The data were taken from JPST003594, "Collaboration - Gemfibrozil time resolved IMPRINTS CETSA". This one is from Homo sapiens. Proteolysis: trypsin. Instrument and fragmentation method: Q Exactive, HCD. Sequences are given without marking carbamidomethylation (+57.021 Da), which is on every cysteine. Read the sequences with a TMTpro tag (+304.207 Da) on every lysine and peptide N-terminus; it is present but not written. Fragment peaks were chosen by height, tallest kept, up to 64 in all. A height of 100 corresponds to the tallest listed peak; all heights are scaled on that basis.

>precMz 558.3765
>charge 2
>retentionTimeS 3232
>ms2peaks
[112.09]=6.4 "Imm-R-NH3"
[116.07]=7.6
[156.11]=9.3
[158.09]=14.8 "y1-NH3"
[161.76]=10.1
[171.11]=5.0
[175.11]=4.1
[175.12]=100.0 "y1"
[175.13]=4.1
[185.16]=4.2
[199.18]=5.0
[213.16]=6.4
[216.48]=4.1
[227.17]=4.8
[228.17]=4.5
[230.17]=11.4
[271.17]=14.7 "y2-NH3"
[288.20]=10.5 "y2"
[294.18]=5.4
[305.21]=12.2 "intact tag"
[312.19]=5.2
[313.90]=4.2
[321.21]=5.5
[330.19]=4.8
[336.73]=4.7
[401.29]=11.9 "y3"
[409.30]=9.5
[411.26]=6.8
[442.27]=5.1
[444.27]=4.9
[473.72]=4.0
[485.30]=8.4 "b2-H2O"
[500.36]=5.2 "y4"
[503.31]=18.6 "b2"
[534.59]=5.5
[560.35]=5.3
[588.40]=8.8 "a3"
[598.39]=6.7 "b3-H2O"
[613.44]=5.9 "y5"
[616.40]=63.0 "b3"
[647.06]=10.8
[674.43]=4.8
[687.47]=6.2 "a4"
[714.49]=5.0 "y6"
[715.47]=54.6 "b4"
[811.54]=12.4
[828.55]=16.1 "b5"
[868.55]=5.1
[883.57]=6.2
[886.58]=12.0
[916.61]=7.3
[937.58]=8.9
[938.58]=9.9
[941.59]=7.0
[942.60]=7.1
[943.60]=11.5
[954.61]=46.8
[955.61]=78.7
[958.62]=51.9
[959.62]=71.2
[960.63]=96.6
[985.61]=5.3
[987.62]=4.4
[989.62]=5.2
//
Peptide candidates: {"PTLVILR": "99%"}
Modified residues: only the fixed ones
Molecular formula: C46[13C]7H95N11[15N]2O12
Calculated mass: 1114.7399 Da
Precursor mass error: -1.3 ppm
Intensity explained: 38%
Bonds covered: 6 of 6
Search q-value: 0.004
Order not fixed by the main ion series: none